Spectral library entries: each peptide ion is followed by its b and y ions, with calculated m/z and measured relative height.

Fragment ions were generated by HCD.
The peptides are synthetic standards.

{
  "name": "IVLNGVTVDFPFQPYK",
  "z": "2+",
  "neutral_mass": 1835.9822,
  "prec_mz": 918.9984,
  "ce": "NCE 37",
  "ions": [[147.113, 156, "y1"], [213.160, 855, "b2"], [310.176, 270, "y2"], [326.244, 52, "b3"], [407.229, 999, "y3"], [497.308, 69, "b5"], [521.256, 23, "y8 2+"], [535.287, 73, "y4"], [682.356, 48, "y5"], [779.409, 528, "y6"], [926.477, 303, "y7"], [1041.504, 135, "y8"], [1140.572, 87, "y9"], [1241.620, 163, "y10"], [1340.688, 21, "y11"], [1397.710, 44, "y12"]]
}

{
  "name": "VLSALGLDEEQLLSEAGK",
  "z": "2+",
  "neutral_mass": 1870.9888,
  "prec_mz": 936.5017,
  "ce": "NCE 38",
  "ions": [[147.113, 242, "y1"], [204.134, 326, "y2"], [213.160, 841, "b2"], [275.171, 452, "y3"], [300.192, 440, "b3"], [371.229, 201, "b4"], [404.214, 234, "y4"], [491.246, 999, "y5"], [604.330, 572, "y6"], [717.414, 329, "y7"], [845.473, 183, "y8"], [974.515, 99, "y9"], [1103.558, 179, "y10"], [1218.585, 222, "y11"], [1388.690, 319, "y13"]]
}

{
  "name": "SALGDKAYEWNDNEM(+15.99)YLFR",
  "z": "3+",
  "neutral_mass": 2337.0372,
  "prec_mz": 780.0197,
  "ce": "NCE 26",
  "ions": [[159.076, 482, "b2"], [175.119, 426, "y1"], [272.160, 233, "b3"], [322.187, 962, "y2"], [435.271, 398, "y3"], [494.731, 177, "y7 2+"], [552.245, 100, "y8 2+"], [561.267, 88, "b10 2+"], [598.335, 681, "y4"], [643.341, 251, "b7"], [675.802, 107, "b12 2+"], [702.306, 221, "y10 2+"], [745.370, 610, "y5"], [797.344, 110, "b14 2+"], [806.404, 370, "b8"], [874.413, 394, "y6"], [935.447, 999, "b9"], [988.456, 528, "y7"], [1033.949, 560, "y16 2+"], [1082.470, 356, "b18 2+"], [1090.491, 410, "y17 2+"], [1103.483, 614, "y8"], [1121.526, 388, "b10"], [1217.526, 343, "y9"], [1235.569, 99, "b11"]]
}

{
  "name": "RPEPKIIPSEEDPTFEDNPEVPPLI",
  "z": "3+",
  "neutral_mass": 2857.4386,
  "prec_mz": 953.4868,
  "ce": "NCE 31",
  "ions": [[245.186, 24, "y2"], [254.161, 40, "b2"], [342.239, 133, "y3"], [383.204, 58, "b3"], [439.292, 999, "y4"], [608.352, 13, "b5"], [696.362, 30, "b12 2+"], [721.436, 23, "b6"], [795.412, 43, "b14 2+"], [834.520, 137, "b7"], [868.946, 24, "b15 2+"], [933.468, 23, "b16 2+"], [990.981, 94, "b17 2+"], [1048.003, 91, "b18 2+"], [1096.529, 27, "b19 2+"], [1161.050, 86, "b20 2+"], [1210.584, 50, "b21 2+"], [1276.690, 17, "b11"], [1391.717, 131, "b12"]]
}

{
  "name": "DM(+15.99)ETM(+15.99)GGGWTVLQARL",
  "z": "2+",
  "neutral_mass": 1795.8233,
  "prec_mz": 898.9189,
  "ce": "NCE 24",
  "ions": [[132.102, 96, "y1"], [263.070, 323, "b2"], [288.203, 301, "y2"], [359.240, 582, "y3"], [392.112, 225, "b3"], [487.299, 757, "y4"], [493.160, 276, "b4"], [600.383, 999, "y5"], [640.195, 151, "b5"], [652.843, 65, "y12 2+"], [697.217, 76, "b6"], [699.451, 391, "y6"], [703.366, 238, "y13 2+"], [754.238, 97, "b7"], [767.888, 158, "y14 2+"], [800.499, 549, "y7"], [811.260, 76, "b8"], [833.372, 270, "b15 2+"], [986.578, 151, "y8"], [997.339, 184, "b9"], [1043.600, 236, "y9"], [1098.387, 72, "b10"], [1100.621, 224, "y10"], [1157.643, 574, "y11"], [1197.455, 94, "b11"], [1304.678, 181, "y12"], [1405.726, 75, "y13"]]
}

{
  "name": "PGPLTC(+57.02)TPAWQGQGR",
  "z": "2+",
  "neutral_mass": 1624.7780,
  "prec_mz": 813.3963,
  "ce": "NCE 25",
  "ions": [[155.081, 74, "b2"], [175.119, 19, "y1"], [232.140, 62, "y2"], [252.134, 81, "b3"], [365.218, 263, "b4"], [417.220, 175, "y4"], [466.266, 156, "b5"], [545.279, 130, "y5"], [626.297, 130, "b6"], [631.291, 51, "y11 2+"], [727.344, 351, "b7"], [731.358, 125, "y6"], [736.359, 999, "y13 2+"], [764.870, 314, "y14 2+"], [895.434, 65, "b9"], [899.448, 986, "y8"], [1000.496, 428, "y9"], [1081.514, 51, "b10"], [1160.527, 568, "y10"], [1209.572, 85, "b11"], [1261.574, 581, "y11"], [1374.658, 79, "y12"], [1394.652, 20, "b13"], [1528.733, 23, "y14"]]
}